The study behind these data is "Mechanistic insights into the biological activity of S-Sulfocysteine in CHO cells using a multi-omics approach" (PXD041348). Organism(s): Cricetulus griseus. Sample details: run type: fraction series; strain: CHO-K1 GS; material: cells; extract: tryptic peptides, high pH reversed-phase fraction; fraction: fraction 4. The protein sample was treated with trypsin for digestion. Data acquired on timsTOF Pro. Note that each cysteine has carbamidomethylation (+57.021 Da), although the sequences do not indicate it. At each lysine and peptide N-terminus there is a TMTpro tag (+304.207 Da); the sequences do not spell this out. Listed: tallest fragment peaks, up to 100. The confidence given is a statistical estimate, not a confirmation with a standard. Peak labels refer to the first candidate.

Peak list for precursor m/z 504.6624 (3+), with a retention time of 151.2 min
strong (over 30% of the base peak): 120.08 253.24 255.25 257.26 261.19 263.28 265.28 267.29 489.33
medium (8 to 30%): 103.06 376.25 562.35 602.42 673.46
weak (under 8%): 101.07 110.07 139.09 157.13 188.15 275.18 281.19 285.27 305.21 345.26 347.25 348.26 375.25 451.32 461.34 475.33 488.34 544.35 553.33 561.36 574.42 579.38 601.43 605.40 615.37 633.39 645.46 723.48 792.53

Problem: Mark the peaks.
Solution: 120.08 = imm(F); 489.33 = b2; 602.42 = b3; 376.25 = b1; 673.46 = b4; 562.35 = y2-NH3; 451.32 = y1; 461.34 = a2; 579.38 = y2; 348.26 = a1; 574.42 = a3; 645.46 = a4; 305.21 = intact tag

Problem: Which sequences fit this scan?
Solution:
  AILAFLQK - 99%